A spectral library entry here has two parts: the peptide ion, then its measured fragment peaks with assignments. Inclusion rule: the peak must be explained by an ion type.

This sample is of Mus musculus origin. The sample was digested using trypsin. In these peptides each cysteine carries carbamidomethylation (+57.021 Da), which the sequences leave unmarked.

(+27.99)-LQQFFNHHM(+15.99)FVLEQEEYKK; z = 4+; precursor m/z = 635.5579
101.071   30% = Q immonium
102.055   26% = E immonium
110.072   23% = H immonium
114.092   32% = a1
120.081   100% = F immonium
129.102   92% = y1-H2O
130.086   20% = y1-NH3
136.076   44% = Y immonium
142.086   24% = b1
147.113   31% = y1
242.150   15% = a2
252.134   11% = b2-H2O
270.145   34% = b2
275.206   12% = y2
292.165   13% = internal YK
398.203   10% = b3
404.199   10% = y6-NH3++
438.276   14% = y3
567.312   16% = y4
687.805   16% = b10++
696.357   35% = y5
728.833   14% = b11-NH3++
730.358   16% = y11++
737.338   35% = b11++
807.386   15% = y6-NH3
824.416   19% = y6
858.403   10% = b13++
935.435   10% = y7-H2O
953.453   22% = y7
1066.543   26% = y8
ID confidence: 0.85

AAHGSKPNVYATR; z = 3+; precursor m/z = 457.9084
110.072   96% = H immonium
115.087   19% = a2
136.076   81% = Y immonium
143.081   9% = b2
158.092   6% = y1-NH3
175.119   29% = y1
195.088   19% = internal HG
209.102   9% = internal AH
212.102   8% = internal PN
259.140   7% = y2-NH3
280.140   17% = b3
282.118   7% = internal HGS
311.171   7% = internal PNV
347.203   38% = y3
410.550   100% = y11+++
410.719   13% = y7++
434.229   15% = y12+++
474.766   7% = y8++
510.266   85% = y4
546.794   33% = y10++
609.333   25% = y5
615.320   15% = y11++
723.378   18% = y6
820.429   75% = y7
1092.581   7% = y10
ID confidence: 0.99